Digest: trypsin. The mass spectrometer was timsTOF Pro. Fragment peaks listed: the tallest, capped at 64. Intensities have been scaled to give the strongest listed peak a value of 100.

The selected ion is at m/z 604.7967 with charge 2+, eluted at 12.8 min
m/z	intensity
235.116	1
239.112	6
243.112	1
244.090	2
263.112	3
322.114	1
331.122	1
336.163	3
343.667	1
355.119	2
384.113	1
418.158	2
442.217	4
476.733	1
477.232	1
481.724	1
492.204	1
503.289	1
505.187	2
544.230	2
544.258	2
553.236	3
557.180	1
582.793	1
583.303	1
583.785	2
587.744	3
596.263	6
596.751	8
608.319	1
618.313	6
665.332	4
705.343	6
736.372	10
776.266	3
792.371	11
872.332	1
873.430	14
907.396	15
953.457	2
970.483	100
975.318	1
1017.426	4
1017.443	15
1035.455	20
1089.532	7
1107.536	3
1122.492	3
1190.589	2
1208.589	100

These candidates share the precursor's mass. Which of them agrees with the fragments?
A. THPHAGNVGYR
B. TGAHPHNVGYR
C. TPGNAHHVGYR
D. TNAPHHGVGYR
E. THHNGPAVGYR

Answer: A
Looking at matched b and y ions, we get 9 for A, 2 for B, 3 for C, 1 for D and 3 for E.

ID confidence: 99%
Fragment ions: 235.12 int. HP, 239.11 b2, 336.16 b3, 477.23 y9-17^2, 544.26 b5, 608.32 y5, 665.33 y6, 736.37 y7, 873.43 y8, 953.46 y9-17, 970.48 y9, 1017.44 b10-17, 1107.54 y10, 1208.59 prec